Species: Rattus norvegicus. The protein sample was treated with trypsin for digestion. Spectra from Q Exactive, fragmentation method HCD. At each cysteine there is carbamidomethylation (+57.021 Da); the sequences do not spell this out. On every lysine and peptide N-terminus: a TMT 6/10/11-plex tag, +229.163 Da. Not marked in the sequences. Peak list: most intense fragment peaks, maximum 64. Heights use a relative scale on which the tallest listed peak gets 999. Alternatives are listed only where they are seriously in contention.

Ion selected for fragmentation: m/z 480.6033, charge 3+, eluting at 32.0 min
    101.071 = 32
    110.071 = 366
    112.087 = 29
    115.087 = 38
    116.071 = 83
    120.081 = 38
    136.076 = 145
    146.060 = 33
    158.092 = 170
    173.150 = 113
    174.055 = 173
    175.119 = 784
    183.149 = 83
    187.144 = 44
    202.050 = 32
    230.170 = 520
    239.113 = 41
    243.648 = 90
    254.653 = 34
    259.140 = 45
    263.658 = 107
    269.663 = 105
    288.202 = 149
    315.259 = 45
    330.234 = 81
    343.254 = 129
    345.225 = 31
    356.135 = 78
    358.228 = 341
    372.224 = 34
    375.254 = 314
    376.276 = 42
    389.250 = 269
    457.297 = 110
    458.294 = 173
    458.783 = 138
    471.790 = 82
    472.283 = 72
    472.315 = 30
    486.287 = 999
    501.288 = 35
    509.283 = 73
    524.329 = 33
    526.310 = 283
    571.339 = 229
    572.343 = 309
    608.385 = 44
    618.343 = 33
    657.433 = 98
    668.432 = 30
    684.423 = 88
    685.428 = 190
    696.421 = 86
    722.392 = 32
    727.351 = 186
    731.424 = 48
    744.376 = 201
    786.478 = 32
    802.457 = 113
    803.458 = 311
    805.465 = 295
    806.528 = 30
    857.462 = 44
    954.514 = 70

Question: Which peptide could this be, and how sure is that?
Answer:
1. QQPIW[Dioxidation]HTLR | 0.90

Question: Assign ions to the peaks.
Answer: 101.071: Imm-Q, 110.071: Imm-H, 112.087: Imm-R-NH3, 158.092: y1-NH3, 175.119: y1, 230.170: cleaved tag, 239.113: internal HT, 254.653: y4-H2O^2, 263.658: y4^2, 288.202: y2, 330.234: a1, 356.135: internal W[Dioxidation]H, 358.228: b1, 372.224: y3-NH3, 389.250: y3, 458.294: a2, 486.287: b2, 509.283: y4-NH3, 526.310: y4, 668.432: a4, 696.421: b4, 727.351: y5-NH3, 744.376: y5, 857.462: y6, 954.514: y7

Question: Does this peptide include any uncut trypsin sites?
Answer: Zero.

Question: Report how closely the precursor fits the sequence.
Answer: Error in ppm: -0.2 (calculated m/z 480.6034).

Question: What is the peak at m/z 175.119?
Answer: m/z 175.119 is due to y1, that is, the last residue (R), charge 1+.

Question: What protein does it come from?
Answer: SBF1/SBF2 domain-containing protein (6430548M08Rikl, A6IZL7), residues 293 to 301.